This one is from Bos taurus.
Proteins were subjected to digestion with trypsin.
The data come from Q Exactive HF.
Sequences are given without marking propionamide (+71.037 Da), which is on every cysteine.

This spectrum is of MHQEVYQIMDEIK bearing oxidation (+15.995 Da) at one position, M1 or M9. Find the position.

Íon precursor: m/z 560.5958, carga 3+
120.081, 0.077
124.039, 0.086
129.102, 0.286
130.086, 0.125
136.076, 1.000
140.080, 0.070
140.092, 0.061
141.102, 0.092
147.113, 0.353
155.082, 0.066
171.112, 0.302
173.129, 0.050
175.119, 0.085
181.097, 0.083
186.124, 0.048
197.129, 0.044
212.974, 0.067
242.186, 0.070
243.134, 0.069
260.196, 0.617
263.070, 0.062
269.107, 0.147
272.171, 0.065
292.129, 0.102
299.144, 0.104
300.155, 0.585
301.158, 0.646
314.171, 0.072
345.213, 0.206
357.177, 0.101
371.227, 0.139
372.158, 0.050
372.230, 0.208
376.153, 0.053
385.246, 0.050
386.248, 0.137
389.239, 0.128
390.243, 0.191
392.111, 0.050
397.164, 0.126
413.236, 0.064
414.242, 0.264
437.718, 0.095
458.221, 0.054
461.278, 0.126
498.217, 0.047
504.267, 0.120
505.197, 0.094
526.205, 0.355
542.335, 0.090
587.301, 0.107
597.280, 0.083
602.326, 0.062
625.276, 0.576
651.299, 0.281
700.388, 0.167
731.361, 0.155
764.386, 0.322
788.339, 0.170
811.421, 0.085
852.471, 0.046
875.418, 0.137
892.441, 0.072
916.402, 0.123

On the basis of b4 at 526.205, b5 at 625.276 and y6 at 764.386, the site that fits is M9, not M1. The modified site is M9, giving MHQEVYQIM(ox)DEIK.

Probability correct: 99%
Fragment annotation: 147.113 = y1; 260.196 = y2; 389.239 = y3; 504.267 = y4; 651.299 = y5; 764.386 = y6; 892.441 = y7; 269.107 = b2; 397.164 = b3; 526.205 = b4; 625.276 = b5; 788.339 = b6; 916.402 = b7; 129.102 = y1-H2O; 130.086 = y1-NH3; 242.186 = y2-H2O; 371.227 = y3-H2O; 587.301 = y5-CH4SO; 700.388 = y6-CH4SO; 875.418 = y7-NH3; 437.718 = y7-H2O++; 597.280 = a5; 243.134 = int. EI; 263.070 = int. M(ox)D; 292.129 = int. YQ; 357.177 = int. QEV; 376.153 = int. IM(ox)D; 392.111 = int. M(ox)DE; 505.197 = int. IM(ox)DE; 136.076 = immonium Y